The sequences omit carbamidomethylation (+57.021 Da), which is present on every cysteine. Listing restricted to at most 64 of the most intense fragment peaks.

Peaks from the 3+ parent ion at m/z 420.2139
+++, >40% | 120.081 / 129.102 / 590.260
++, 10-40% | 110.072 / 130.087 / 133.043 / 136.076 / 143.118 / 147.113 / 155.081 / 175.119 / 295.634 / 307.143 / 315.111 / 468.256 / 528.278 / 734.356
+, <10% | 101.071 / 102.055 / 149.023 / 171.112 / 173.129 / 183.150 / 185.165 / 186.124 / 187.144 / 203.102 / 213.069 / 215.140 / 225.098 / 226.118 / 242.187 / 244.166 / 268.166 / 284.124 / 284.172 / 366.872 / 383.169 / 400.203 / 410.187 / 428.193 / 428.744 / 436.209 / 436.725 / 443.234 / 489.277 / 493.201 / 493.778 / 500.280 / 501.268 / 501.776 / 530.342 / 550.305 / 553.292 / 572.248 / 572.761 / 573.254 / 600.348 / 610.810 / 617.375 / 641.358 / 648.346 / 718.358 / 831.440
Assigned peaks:
- 102.06: imm. E
- 129.10: y_1-H2O
- 130.09: y_1-NH3
- 133.04: a_1
- 147.11: y_1
- 268.17: internal PGI
- 284.12: internal PGE
- 295.63: y_5²⁺
- 307.14: y_2
- 315.11: b_3
- 366.87: y_10³⁺
- 400.20: a_4
- 410.19: b_4-H2O
- 428.19: b_4
- 493.20: y_4
- 501.27: y_9²⁺
- 572.25: y_5-H2O
- 590.26: y_5
- 718.36: y_6
- 831.44: y_7
Putative peptide: CPGIIKPGECK
Confidence: confident
PTMs: only the fixed ones
Monoisotopic mass: 1257.6210 Da
Precursor mass error: -0.9 ppm
Matched intensity: 43%
Bond coverage: 9 of 10
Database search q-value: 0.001
Protein: Succinate--CoA ligase [ADP/GDP-forming] subunit alpha, mitochondrial (DPMN_165369, A0A9D4IWB7)
Protein positions: 151-161
Stretches of unproven order: G8-E9

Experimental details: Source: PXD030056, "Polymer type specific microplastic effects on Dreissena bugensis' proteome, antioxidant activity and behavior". The analysed material came from Dreissena rostriformis bugensis. Experimental condition: material: digestive gland. Proteins were digested with trypsin. MS used: Q Exactive HF-X.